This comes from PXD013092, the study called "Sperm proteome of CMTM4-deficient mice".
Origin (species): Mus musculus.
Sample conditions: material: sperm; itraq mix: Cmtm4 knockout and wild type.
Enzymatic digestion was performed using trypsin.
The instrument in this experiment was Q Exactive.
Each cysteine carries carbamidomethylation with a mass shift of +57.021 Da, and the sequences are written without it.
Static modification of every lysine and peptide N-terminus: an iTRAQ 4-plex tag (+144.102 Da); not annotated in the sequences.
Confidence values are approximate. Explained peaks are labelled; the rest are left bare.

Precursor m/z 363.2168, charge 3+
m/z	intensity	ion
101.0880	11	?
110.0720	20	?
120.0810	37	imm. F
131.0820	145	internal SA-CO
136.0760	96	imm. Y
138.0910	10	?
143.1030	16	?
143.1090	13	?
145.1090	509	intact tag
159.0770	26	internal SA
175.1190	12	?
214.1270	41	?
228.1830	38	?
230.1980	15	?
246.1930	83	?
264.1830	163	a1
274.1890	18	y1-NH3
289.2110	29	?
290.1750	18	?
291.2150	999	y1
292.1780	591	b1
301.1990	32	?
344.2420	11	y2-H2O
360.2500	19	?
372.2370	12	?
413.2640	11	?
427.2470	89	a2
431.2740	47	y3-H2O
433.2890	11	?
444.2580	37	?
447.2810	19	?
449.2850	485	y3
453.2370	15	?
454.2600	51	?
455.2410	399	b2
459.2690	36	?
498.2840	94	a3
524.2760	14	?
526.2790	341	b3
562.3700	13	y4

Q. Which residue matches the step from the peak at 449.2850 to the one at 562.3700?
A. That is a gap of 113.0850, so it matches leucine or isoleucine (L/I) (residue mass 113.0841).

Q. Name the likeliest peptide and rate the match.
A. FYALSAK
Estimated probability: 95%